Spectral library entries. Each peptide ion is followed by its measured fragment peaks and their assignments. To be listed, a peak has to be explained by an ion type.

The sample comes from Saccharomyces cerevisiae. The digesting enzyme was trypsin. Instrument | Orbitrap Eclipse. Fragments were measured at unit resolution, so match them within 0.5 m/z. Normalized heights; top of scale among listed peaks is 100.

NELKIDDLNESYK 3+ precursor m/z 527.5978
216.03 8 a2
226.05 8 b2-H2O
244.02 15 b2
320.64 4 y5++
340.01 3 b3-NH3
397.12 9 y3
508.11 39 y4-H2O
519.15 43 b9-H2O++
612.75 15 y10++
640.24 41 y5
641.19 18 y5 M+1
669.26 100 y11++
733.75 8 y12++
753.31 5 y6
828.31 9 b7
868.27 3 y7
941.46 4 b8
Probability correct: 99%

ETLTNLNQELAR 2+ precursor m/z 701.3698
246.13 17 y2
326.27 7 b3-H2O
359.20 20 y3
427.16 15 b4-H2O
488.18 23 y4
529.80 35 y9++
541.24 22 b5-H2O
586.25 36 y10++
616.31 41 y5
672.24 67 b6
692.26 91 precursor-H2O++
730.33 100 y6
731.32 61 y6 M+1
843.45 33 y7
897.42 11 b8-NH3
898.43 7 b8-NH3 M+1
940.48 8 y8-NH3
957.50 54 y8
958.39 22 y8 M+1
1025.44 9 b9-H2O
1026.44 11 b9-NH3
1058.52 43 y9
1059.55 22 y9 M+1
1156.45 9 b10
1209.50 3 b11-H2O
1227.47 7 b11
Probability correct: 99%